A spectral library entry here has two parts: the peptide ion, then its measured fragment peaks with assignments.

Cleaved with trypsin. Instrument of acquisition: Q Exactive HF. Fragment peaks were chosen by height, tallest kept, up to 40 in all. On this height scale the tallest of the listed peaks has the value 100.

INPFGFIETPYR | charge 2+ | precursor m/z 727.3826
[175.118,3] (y1)
[183.112,6]
[211.107,5] (b2-NH3)
[217.133,55] (int PF-CO)
[228.133,33] (b2)
[245.127,25] (int PF)
[302.148,22] (int PFG)
[421.220,15]
[435.232,15] (y3)
[449.215,11] (int PFGF)
[536.280,31] (y4)
[613.811,51] (y10++)
[665.323,36] (y5)
[778.406,48] (y6)
[925.473,21] (y7)
[982.494,100] (y8)
[1129.561,36] (y9)
[1226.614,64] (y10)
How sure: 90%